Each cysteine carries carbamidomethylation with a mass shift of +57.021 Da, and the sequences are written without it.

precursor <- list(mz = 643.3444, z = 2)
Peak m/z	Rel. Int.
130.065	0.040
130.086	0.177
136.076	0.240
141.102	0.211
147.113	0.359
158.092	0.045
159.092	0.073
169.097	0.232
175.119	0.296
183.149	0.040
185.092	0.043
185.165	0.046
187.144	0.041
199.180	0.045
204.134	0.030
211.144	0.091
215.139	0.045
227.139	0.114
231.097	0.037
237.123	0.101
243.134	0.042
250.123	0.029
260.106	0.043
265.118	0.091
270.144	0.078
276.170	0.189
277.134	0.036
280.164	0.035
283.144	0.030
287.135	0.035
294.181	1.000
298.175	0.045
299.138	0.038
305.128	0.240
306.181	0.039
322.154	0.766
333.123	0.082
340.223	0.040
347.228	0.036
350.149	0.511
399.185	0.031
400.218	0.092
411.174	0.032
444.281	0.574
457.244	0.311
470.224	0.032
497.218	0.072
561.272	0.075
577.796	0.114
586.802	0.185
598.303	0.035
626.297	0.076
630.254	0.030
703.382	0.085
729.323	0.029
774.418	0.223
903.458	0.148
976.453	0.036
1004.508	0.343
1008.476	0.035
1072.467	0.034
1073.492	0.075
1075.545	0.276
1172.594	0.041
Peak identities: 147.113 y1 +K; 347.228 y3 +SI; 444.281 y4 +P; 703.382 y6 +CV; 774.418 y7 +A; 903.458 y8 +E; 1004.508 y9 +T; 1075.545 y10 +A; 1172.594 y11 +P; 586.802 y11(2+); 211.144 b2 +IP; 130.086 y1-NH3; 577.796 y11-H2O(2+); 1008.476 b10-H2O; 183.149 a2; 270.144 internal-PAT; 280.164 internal-PSI-H2O; 298.175 internal-PSI; 399.185 internal-PATE; 470.224 internal-PATEA; 630.254 internal-PATEAC
Call: IPATEACVPSIK
Estimated confidence: almost certain
Other possibilities: -
Molecular formula: C56H96N14O18S
Intensity explained: 34%
Backbone bonds with an ion: 9 of 11
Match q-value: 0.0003
Protein match: Transaldolase (KK1_019689, A0A151TDE1)
Protein positions: 211-222
Taxon: Cajanus cajan
Observed mass: 1284.674 Da

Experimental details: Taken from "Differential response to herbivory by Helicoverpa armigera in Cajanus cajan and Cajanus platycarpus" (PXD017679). Source organism: Cajanus cajan. Sample details: material: leaf. The digestion used trypsin. Instrument: Q Exactive HF.